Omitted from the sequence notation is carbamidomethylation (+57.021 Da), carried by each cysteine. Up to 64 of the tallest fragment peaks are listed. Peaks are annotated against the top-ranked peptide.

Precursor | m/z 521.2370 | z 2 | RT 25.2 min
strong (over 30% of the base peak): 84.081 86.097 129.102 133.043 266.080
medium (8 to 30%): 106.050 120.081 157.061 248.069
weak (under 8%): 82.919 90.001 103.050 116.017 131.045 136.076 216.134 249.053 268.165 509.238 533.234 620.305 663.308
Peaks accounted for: C(cam) immonium (133.043); L/I immonium (86.097); y2 (266.080); K-NH3 immonium (84.081); y1 (106.050); y2-H2O (248.069); Y immonium (136.076); int(PGL) (268.165); b6 (663.308); b1 (131.045); y5 (533.234); a1 (103.050); b4 (509.238); int(SK) (216.134)
Candidate: [Carbamyl]-SSKYPGLCS
Posterior probability: 0.60
Other candidates: SSK[Carbamyl]YPGLCS 0.20
Protein: Cysteine-rich venom protein (A0A646QDZ6)

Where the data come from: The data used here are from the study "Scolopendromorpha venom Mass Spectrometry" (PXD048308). Recorded for this sample: organism: Hemiscolopendra marginata; material: whole venom; extract: tryptic digest with spiked E. coli protein standards. Protein digestion was performed with trypsin. Run on Q Exactive HF.